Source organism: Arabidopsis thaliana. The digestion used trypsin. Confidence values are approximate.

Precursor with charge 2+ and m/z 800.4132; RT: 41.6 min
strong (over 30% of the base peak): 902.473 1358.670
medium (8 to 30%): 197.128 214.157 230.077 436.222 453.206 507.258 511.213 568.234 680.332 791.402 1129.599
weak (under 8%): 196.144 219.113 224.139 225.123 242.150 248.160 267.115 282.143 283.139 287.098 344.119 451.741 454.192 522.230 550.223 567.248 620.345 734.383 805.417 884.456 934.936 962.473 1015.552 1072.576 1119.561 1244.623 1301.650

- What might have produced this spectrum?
  QIGGDGGLPANLAGMTK (99%)

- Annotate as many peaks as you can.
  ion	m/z
a2	214.157
b2-H2O	224.139
b2-NH3	225.123
internal-GGD	230.077
b2	242.150
y2	248.160
b3-NH3	282.143
internal-PAN	283.139
internal-GGDG	287.098
y4	436.222
y9(2+)	451.741
b5-H2O	453.206
b5-NH3	454.192
y5	507.258
b6-NH3	511.213
b7-H2O	567.248
b7-NH3	568.234
y6	620.345
b8-H2O	680.332
y7	734.383
prec-H2O(2+)	791.402
y8	805.417
y9-H2O	884.456
y9	902.473
b11-H2O	962.473
y10	1015.552
y11	1072.576
y12	1129.599
y13	1244.623
y14	1301.650
y15	1358.670

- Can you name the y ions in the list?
  y2, y4, y5, y6, y7, y8, y9, y10, y11, y12, y13, y14 and y15.

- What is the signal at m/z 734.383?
  The m/z 734.383 peak is y7, meaning the last 7 residues (NLAGMTK), charge 1+.

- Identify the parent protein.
  ESP1 (AXX17_At1g68120, A0A178W8Y4), residues 5 to 21.